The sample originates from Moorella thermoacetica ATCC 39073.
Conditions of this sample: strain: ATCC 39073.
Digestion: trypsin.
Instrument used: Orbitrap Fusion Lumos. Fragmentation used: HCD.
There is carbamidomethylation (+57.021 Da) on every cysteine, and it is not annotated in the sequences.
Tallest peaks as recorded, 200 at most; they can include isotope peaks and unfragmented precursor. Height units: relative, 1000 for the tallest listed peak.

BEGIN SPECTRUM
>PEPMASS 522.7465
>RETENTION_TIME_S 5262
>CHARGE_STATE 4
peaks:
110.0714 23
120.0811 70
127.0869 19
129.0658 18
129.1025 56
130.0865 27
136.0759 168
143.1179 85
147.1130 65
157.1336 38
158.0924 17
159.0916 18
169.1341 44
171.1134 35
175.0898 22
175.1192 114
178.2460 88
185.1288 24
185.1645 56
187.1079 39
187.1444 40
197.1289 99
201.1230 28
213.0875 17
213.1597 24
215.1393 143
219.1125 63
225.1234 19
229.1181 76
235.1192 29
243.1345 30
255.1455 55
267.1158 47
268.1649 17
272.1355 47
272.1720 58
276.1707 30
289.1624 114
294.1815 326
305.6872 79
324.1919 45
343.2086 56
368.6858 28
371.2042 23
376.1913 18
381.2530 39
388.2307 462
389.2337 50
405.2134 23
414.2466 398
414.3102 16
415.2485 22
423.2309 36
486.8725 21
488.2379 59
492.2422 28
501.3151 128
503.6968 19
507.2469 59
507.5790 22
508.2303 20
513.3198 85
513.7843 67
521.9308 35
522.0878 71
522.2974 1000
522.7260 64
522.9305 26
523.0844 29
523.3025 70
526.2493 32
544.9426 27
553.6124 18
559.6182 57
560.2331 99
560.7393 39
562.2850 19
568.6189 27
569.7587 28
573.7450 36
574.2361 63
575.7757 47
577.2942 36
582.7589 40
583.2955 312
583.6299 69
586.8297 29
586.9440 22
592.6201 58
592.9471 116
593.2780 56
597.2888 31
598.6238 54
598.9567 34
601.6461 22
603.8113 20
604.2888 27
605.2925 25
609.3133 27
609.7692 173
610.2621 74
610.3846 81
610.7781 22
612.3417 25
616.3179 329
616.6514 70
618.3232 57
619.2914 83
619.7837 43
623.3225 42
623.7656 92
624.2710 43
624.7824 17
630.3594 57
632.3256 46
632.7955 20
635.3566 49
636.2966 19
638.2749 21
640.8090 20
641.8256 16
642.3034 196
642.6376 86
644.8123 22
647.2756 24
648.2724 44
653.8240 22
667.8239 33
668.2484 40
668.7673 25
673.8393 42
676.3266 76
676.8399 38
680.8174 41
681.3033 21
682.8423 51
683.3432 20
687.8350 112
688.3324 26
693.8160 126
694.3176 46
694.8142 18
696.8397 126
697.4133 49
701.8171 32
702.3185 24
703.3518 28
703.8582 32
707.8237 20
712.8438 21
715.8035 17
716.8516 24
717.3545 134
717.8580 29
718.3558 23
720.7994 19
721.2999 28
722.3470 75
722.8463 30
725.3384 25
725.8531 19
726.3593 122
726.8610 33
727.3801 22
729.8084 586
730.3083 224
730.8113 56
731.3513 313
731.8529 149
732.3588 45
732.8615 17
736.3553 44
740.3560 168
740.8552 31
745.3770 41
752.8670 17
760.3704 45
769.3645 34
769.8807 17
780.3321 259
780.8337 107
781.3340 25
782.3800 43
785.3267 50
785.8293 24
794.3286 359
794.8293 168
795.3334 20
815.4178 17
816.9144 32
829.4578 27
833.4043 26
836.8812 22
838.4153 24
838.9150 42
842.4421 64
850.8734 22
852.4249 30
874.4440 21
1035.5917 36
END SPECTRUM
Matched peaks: none
Leading candidate: not identified
Observed mass: 2086.957 Da